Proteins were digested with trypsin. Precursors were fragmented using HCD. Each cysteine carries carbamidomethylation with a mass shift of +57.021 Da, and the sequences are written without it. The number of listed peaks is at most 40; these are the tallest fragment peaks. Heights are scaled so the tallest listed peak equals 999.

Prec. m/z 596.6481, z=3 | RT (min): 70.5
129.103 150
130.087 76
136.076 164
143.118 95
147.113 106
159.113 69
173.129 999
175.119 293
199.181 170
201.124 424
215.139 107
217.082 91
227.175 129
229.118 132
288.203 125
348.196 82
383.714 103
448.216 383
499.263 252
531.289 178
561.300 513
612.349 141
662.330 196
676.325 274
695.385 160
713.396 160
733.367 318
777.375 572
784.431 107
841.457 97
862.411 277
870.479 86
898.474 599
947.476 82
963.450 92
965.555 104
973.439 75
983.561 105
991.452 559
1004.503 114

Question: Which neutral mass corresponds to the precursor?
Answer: Mass (neutral) 1786.922 Da, computed as (m/z − 1.00728) × 3.

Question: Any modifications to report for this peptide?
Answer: No, none to report.

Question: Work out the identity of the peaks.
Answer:
175.12,y1 +R
448.22,y4 +GSE
561.30,y5 +I
676.33,y6 +D
777.38,y7 +T
947.48,y9 +GI
1004.50,y10 +G
499.26,b4
612.35,b5 +L
713.40,b6 +T
784.43,b7 +A
841.46,b8 +G
898.47,b9 +G
695.39,b6-H2O
348.20,b6-H2O(2+)
383.71,b7-H2O(2+)
870.48,a9
201.12,int(DL-CO)
215.14,int(LT)
217.08,int(TD)
229.12,int(DL)

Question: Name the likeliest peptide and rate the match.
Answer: RVQDLTAGGITDIGSER, almost certain, 99%